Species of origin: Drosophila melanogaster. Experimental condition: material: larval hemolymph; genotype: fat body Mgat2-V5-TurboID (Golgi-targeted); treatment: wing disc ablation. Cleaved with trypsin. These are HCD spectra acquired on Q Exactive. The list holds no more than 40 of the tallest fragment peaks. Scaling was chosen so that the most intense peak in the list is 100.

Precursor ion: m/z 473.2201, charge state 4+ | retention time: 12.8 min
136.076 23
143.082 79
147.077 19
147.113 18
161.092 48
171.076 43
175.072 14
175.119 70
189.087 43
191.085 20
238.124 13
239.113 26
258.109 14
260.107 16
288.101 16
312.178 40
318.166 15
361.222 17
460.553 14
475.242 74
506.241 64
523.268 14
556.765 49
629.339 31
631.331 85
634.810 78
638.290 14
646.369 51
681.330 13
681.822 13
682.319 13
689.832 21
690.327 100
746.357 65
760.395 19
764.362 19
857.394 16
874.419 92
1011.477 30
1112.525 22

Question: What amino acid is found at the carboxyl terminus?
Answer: Arginine, i.e. R.

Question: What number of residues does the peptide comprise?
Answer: 17 residues long.

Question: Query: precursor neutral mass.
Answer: Computed: 1888.851 Da. Method: (m/z − 1.00728) × 4.

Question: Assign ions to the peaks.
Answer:
175.119,y1 +R
312.178,y2 +H
475.242,y3 +Y
238.124,y3^2
631.331,y5 +GV
746.357,y6 +N(deam)
874.419,y7 +Q
1011.477,y8 +H
506.241,y8^2
1112.525,y9 +T
556.765,y9^2
634.810,y11^2 +GV
764.362,y13^2 +MQ
189.087,b2 +ST
857.394,y7-NH3
689.832,y12-H2O^2
690.327,y12-NH3^2
171.076,b2-H2O
258.109,b3-H2O
161.092,a2
147.077,int(SS-CO)
175.072,int(SS)
239.113,int(TH)
260.107,int(MQ)
136.076,imm(Y)

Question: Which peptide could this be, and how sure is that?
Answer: STSSMQGVTHQN(deam)GVYHR
How sure: very strong, 99%

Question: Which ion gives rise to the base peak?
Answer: The peak at m/z 690.327 is the ion y12-NH3^2, which here means the last 12 residues (QGVTHQNGVYHR), charge 2+ after loss of ammonia.

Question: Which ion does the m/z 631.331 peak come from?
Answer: That peak, m/z 631.331, is y5: the last 5 residues (GVYHR), charge 1+.

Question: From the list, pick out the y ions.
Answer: y1, y2, y3, y5, y6, y7, y8, y9, y11 and y13.

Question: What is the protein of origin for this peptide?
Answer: Hemolectin (Hml, Q9U5D0), residues 402 to 418.